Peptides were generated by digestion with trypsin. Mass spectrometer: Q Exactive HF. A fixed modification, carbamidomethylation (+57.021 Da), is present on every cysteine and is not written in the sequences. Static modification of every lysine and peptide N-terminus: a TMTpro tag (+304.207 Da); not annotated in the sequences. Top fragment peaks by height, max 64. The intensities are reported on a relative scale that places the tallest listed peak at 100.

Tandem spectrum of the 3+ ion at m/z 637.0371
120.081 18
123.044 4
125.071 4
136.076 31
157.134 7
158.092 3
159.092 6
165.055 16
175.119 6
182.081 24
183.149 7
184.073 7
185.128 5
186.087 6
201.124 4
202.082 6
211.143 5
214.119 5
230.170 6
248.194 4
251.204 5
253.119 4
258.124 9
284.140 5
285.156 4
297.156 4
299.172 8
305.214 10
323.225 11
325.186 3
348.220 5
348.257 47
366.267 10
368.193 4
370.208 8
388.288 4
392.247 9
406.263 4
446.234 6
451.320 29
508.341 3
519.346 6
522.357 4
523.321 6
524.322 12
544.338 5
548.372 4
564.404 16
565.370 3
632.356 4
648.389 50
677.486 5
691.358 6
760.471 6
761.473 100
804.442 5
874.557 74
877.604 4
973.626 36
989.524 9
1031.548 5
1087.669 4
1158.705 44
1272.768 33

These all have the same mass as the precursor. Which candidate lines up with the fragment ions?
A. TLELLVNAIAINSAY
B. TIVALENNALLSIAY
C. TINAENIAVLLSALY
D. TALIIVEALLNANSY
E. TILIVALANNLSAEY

TLELLVNAIAINSAY, option A. For the b and y ions, the match counts are 10 for A, 4 for B, 3 for C, 2 for D and 3 for E.

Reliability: near certain, 99%
Ions assigned: 136.08 (immonium Y), 157.13 (internal AI-CO), 158.09 (internal NA-CO), 182.08 (y(1)), 184.07 (internal NS-H2O), 185.13 (internal AI), 186.09 (internal NA), 202.08 (internal NS), 214.12 (internal VN), 253.12 (y(2)), 285.16 (internal VNA), 299.17 (internal NAI), 305.21 (intact tag), 370.21 (internal NAIA), 406.26 (b(1)), 519.35 (b(2)), 648.39 (b(3)), 761.47 (b(4)), 874.56 (b(5)), 973.63 (b(6)), 1087.67 (b(7)), 1158.71 (b(8))